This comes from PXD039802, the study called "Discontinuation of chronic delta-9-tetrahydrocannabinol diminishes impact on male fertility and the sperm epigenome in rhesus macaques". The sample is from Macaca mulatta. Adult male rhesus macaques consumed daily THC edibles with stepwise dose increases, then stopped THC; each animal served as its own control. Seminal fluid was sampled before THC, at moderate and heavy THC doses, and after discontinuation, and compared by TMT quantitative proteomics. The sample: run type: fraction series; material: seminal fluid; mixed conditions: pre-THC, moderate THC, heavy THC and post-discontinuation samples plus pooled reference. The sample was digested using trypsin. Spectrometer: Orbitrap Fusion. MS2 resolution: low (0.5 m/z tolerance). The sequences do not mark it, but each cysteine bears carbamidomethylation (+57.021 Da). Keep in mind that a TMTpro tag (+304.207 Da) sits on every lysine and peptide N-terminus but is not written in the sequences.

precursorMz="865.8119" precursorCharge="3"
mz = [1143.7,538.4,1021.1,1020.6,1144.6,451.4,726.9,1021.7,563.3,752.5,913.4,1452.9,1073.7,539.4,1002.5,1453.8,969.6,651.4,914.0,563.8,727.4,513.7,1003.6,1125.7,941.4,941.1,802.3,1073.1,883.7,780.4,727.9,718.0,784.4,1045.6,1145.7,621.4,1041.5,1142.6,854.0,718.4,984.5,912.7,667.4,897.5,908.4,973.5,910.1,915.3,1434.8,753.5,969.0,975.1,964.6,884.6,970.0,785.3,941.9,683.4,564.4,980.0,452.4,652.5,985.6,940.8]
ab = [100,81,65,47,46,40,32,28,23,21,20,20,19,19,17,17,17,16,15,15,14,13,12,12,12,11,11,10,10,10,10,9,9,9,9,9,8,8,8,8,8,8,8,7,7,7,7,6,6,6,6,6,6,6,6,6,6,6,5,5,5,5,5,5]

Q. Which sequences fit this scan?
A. SFQIYTVPWQGTMTLSK
Posterior probability: 99%

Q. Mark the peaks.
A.
451.4  y1
538.4  y2
651.4  y3
752.5  y4
984.5  y6
1041.5  y7
1452.9  y10
726.9  y10^2+
667.4  b3
780.4  b4
1143.7  b7
1073.1  b16^2+
1434.8  y10-H2O
718.0  y10-H2O^2+
1125.7  b7-H2O
452.4  y1 isotope
652.5  y3 isotope
753.5  y4 isotope
985.6  y6 isotope
1144.6  b7 isotope
1453.8  y10 isotope